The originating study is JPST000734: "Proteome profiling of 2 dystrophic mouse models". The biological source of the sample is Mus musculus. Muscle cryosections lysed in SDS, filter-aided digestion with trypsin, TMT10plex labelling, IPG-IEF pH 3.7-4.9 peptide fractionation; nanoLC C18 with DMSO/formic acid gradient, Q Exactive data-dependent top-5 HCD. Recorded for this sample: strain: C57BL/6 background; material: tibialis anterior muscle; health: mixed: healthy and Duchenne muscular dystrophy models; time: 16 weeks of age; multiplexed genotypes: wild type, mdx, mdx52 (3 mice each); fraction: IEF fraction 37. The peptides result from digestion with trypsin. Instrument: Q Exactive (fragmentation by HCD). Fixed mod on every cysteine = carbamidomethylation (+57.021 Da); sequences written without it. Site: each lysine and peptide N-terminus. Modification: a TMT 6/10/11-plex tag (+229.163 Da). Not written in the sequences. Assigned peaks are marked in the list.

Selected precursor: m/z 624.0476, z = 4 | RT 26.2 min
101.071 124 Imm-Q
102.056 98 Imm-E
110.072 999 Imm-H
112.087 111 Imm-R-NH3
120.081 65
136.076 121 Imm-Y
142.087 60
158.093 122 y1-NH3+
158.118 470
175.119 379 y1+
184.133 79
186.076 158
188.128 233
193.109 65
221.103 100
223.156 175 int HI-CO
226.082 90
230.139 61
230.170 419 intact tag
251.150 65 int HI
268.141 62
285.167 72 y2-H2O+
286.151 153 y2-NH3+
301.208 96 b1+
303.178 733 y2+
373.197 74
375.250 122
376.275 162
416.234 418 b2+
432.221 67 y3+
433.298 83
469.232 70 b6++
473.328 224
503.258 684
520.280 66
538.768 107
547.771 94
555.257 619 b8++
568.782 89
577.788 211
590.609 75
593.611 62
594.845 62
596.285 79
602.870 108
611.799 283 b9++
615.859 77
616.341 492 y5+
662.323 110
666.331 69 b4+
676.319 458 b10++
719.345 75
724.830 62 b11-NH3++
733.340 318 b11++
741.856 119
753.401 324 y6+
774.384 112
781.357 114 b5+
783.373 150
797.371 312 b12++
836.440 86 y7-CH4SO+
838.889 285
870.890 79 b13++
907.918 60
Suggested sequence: ADSYDRGDLENQM(ox)HIAEQR - 99%
Modifications: oxidation on M13 | Precursor mass error: +2.4 ppm | Matched intensity: 61% | Bond coverage: 15 of 18 | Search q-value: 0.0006